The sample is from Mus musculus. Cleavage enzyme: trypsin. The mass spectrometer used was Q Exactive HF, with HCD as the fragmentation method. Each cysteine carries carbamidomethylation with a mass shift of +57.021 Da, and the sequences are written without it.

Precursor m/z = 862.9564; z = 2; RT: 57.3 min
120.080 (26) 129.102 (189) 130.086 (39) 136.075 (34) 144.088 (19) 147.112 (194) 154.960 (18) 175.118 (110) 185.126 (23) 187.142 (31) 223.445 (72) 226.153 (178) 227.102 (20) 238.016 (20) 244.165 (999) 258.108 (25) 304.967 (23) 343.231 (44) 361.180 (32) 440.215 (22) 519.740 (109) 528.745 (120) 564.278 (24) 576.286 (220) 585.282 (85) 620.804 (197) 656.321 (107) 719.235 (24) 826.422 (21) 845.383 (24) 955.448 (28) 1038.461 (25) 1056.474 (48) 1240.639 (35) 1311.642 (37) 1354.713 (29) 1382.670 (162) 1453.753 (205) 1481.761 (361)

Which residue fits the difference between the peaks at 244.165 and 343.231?
Gap 99.066: valine (V), residue mass 99.068.

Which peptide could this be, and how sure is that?
RPEESVQETLAAAVPK
How sure: secure

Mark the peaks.
147.11  y1
244.17  y2
343.23  y3
826.42  b7
955.45  b8
1056.47  b9
528.75  b9 2+
585.28  b10 2+
1240.64  b11
620.80  b11 2+
1311.64  b12
656.32  b12 2+
1382.67  b13
1481.76  b14
129.10  y1-H2O
130.09  y1-NH3
226.15  y2-H2O
1453.75  y14-H2O
1038.46  b9-H2O
519.74  b9-H2O 2+
576.29  b10-H2O 2+
185.13  int LA
227.10  int PE
258.11  int QE